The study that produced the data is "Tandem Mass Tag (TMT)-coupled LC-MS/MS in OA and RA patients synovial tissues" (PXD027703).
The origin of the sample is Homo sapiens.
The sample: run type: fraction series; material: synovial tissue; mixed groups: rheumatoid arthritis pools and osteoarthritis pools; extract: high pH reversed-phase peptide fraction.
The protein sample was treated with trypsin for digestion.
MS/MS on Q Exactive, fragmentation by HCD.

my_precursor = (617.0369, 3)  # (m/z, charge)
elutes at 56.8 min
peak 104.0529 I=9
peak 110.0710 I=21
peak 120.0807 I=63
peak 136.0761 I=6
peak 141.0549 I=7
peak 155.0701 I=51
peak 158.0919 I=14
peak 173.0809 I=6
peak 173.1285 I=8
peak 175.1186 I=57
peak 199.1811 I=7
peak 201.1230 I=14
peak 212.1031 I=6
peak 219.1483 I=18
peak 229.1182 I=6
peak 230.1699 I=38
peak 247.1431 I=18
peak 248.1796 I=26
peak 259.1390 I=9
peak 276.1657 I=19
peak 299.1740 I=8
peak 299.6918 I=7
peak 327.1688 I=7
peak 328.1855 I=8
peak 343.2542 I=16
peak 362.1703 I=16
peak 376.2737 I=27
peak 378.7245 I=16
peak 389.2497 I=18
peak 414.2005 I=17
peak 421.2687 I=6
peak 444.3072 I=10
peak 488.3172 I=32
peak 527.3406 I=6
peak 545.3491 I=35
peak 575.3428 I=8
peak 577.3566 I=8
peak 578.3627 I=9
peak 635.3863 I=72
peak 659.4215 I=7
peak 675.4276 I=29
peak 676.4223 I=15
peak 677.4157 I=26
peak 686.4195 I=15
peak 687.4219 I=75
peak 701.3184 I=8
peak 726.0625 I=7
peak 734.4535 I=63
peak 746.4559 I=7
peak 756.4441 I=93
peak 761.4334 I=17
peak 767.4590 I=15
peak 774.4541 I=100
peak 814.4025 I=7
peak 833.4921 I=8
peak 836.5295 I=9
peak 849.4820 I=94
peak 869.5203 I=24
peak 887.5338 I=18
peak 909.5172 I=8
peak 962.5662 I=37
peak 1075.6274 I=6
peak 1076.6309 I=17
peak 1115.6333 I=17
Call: (tmt)-LTTAASLLDVFVLTR
P(correct): 99%
Modifications: a TMT 6/10/11-plex tag on the N-terminus
Formula: C82[13C]4H146N19[15N]O24
Mass error: -1.9 ppm
Bond coverage: 12 of 14
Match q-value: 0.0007
Species: Homo sapiens
Precursor neutral mass: 1848.089 Da
Assignments:
120.0807  imm F
158.0919  y1-NH3
173.1285  internal SL-CO
175.1186  y1
201.1230  internal SL
219.1483  internal VF-CO
229.1182  internal LD
230.1699  cleaved tag
247.1431  internal VF
259.1390  y2-NH3
276.1657  y2
328.1855  internal LDV
343.2542  b1
362.1703  internal DVF
389.2497  y3
488.3172  y4
527.3406  b3-H2O
545.3491  b3
635.3863  y5
687.4219  b5
734.4535  y6
746.4559  a6
756.4441  b6-H2O
774.4541  b6
849.4820  y7
869.5203  b7-H2O
887.5338  b7
962.5662  y8